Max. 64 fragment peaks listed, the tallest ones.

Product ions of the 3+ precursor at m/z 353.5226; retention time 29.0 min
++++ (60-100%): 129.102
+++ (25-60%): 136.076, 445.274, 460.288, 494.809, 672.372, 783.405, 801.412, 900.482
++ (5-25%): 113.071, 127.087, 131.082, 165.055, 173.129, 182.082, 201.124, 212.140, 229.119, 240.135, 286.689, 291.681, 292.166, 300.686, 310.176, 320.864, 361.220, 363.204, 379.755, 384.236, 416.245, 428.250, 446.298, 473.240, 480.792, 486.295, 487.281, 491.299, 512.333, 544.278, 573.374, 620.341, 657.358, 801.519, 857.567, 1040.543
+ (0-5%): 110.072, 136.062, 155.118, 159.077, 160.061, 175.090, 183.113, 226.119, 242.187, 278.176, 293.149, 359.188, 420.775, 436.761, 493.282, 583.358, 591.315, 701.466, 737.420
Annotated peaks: 182.082 y1 +Y, 310.176 y2 +K, 473.240 y3 +Y, 544.278 y4 +A, 672.372 y5 +K, 801.412 y6 +E, 900.482 y7 +V, 159.077 b2 +GT, 292.166 y2-H2O, 293.149 y2-NH3, 783.405 y6-H2O, 240.135 b3-H2O, 131.082 a2, 363.204 internal-KAY, 428.250 internal-VEKA, 491.299 internal-KAYK, 136.076 Y immonium
What it could be: {"GTVEKAYKY": "confident, 99%"}
Modifications: none
Molecular formula: C49H75N11O15
Precursor error: +1.5 ppm
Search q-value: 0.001
Protein match: Zinc finger protein 606 (ZNF606, Q8WXB4)
Protein positions: 366-374
Organism: Homo sapiens
Precursor neutral mass: 1057.546 Da
Order not fixed by the main ion series: G1-T2
Probably co-isolated: AMRKLVRSV/3 at m/z 353.89, with 359.188 b3, 361.220 y3, 460.288 y4, 487.281 b4, 573.374 y5, 701.466 y6, 857.567 y7

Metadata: Organism(s): Homo sapiens. Recorded for this sample: material: primary tumor tissue (colon); clinical group: colorectal adenocarcinoma; extract: HLA class I peptides (W6/32 immunoprecipitation). Take into account that no protease digestion was applied to these peptides. Run on Orbitrap Ascend.